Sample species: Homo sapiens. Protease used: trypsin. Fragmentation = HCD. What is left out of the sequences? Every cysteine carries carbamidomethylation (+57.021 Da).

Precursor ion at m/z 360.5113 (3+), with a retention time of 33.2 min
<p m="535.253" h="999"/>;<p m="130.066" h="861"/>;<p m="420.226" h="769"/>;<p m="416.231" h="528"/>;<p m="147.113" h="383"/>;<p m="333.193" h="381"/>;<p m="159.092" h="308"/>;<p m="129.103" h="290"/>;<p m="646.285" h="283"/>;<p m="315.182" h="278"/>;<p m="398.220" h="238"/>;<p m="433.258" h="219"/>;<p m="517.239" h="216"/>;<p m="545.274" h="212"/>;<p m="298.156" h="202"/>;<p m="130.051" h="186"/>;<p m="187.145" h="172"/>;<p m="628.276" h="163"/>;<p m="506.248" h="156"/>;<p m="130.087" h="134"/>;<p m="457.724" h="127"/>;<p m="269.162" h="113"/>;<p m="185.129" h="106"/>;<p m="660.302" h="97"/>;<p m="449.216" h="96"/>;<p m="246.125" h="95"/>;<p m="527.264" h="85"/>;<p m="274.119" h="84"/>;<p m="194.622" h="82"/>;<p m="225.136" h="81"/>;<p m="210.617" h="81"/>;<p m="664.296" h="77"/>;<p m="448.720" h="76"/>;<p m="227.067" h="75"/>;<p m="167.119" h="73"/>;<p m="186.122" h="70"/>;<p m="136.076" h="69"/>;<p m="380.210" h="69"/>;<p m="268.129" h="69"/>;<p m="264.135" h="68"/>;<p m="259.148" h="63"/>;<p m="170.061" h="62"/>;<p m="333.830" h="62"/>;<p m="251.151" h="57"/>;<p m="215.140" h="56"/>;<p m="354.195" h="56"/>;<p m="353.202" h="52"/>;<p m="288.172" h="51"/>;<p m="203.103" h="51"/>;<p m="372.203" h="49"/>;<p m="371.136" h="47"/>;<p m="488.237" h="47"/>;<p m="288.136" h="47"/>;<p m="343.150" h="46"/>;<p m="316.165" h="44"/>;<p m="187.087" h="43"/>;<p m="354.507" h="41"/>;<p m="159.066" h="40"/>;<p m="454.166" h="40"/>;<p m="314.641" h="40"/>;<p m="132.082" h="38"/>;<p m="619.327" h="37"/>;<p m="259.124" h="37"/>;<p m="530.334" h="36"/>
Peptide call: KWTEDSWK
Confidence: 99%
Alternative assignments: none found
Calculated mass: 1078.5084 Da; Explained intensity: 62%; Protein's organism: Homo sapiens; Stretches of unproven order: K1-W2
Assignments:
535.253	y_4
420.226	y_3
416.231	b_3
147.113	y_1
333.193	y_2
159.092	immonium W
129.103	y_1-18
646.285	y_5-18
315.182	b_2
398.220	b_3-18
517.239	y_4-18
545.274	b_4
298.156	b_2-17
130.087	y_1-17
660.302	b_5
246.125	internal SW-28
527.264	b_4-18
274.119	internal SW
210.617	y_3^2
664.296	y_5
268.129	y_4^2
264.135	b_4-18^2
288.136	internal WT
316.165	y_2-17
354.507	precursor-18^3
259.124	y_4-18^2